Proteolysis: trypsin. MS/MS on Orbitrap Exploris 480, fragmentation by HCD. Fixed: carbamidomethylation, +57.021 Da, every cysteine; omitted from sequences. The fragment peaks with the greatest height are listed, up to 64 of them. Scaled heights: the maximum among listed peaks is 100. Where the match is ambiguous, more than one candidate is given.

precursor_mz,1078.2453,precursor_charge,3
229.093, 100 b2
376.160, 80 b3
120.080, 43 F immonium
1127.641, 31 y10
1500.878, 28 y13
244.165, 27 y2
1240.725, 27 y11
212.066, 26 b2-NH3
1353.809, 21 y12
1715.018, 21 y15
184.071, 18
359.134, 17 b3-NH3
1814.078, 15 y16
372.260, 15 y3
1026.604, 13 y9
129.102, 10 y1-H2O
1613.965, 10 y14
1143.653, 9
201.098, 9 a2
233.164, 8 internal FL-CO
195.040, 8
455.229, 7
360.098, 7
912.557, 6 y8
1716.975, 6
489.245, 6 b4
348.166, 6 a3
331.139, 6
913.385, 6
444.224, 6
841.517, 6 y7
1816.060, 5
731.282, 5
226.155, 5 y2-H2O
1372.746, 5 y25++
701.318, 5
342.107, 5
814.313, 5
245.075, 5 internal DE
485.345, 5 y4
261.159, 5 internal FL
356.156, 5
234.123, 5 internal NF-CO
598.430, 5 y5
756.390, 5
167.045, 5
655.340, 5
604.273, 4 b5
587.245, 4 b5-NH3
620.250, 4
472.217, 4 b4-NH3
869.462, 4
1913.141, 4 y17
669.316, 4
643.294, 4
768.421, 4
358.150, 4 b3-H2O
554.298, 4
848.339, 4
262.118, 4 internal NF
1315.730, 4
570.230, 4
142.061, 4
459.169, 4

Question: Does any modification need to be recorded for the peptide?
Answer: No, none to report.

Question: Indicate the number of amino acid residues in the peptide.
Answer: Residues: 29.

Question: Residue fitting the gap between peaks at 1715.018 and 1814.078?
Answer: Peak-to-peak difference 99.060; matches valine (V), residue mass 99.068.

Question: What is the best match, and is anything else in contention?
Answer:
1. NNFLDENVSDATVVTLFLLTNANELLKPK - 99%